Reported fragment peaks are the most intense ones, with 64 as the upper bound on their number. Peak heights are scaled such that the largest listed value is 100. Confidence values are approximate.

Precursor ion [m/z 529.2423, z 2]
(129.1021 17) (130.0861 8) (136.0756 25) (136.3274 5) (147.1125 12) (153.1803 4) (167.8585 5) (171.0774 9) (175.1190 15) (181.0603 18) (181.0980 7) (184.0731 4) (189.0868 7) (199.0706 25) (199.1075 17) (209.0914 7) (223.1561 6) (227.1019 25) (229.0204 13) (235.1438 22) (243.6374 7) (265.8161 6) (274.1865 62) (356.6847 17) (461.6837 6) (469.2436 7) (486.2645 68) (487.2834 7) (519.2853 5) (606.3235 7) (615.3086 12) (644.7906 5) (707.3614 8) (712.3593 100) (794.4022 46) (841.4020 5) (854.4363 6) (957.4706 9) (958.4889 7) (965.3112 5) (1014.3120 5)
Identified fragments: 175.1190 y(1) +R | 274.1865 y(2) +V | 486.2645 y(4) +PD | 243.6374 y(4)++ | 615.3086 y(5) +E | 712.3593 y(6) +P | 356.6847 y(6)++ | 841.4020 y(7) +E | 469.2436 y(4)-NH3 | 199.0706 b(2)-H2O | 189.0868 a(2) | 199.1075 int EP-CO | 209.0914 int EP-H2O | 227.1019 int EP
Interpretation: ESEPEPDVR
Confidence in the match: 0.99
Other candidates: n/a
Mods: none; Chemical formula: C43H68N12O19; Theoretical neutral mass: 1056.4724 Da; Precursor error: -2.2 ppm; Cleavages seen: 6 of 8; Protein match: A-kinase anchor protein 10, mitochondrial (AKAP10, O43572); Location: 600-608; Residues whose order the peaks leave open: E1-S2, P6-D7

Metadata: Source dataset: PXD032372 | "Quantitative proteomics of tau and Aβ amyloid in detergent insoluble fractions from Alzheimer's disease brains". Organism(s): Homo sapiens. Sample details: material: frontal cortex; clinical group: Alzheimer's disease. Enzyme: trypsin. Spectra were recorded on Orbitrap Eclipse using HCD fragmentation.